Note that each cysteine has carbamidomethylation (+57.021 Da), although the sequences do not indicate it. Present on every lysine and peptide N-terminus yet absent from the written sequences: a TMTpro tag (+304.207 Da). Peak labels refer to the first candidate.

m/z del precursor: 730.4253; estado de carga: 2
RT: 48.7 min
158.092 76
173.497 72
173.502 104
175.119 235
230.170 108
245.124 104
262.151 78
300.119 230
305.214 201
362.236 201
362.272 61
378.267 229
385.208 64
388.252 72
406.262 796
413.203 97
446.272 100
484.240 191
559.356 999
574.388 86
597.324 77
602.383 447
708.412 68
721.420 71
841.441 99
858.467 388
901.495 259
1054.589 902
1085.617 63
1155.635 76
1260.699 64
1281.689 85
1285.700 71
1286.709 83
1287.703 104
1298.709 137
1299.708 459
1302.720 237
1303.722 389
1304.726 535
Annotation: 158.092 y1-NH3 | 175.119 y1 | 245.124 y2-NH3 | 262.151 y2 | 300.119 PSD internal | 305.214 intact tag | 378.267 a1 | 406.262 b1 | 413.203 PSDI internal | 446.272 y4 | 484.240 PSDIA internal | 559.356 y5 | 574.388 a3 | 597.324 PSDIAI internal | 602.383 b3 | 721.420 p-H2O 2+ | 841.441 y8-NH3 | 858.467 y8 | 901.495 b6 | 1054.589 y10 | 1085.617 b8
Assignment: TPVPSDIAISR
Match probability: 0.99
Modified residues: only the fixed ones; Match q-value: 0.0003; Residues whose order the peaks leave open: P2-V3, P4-D6

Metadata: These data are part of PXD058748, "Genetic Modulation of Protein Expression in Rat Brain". Species: Rattus norvegicus. The sample: material: whole brain. The sample was digested using trypsin. Mass spectrometer: Orbitrap Fusion. Fragmentation method: HCD.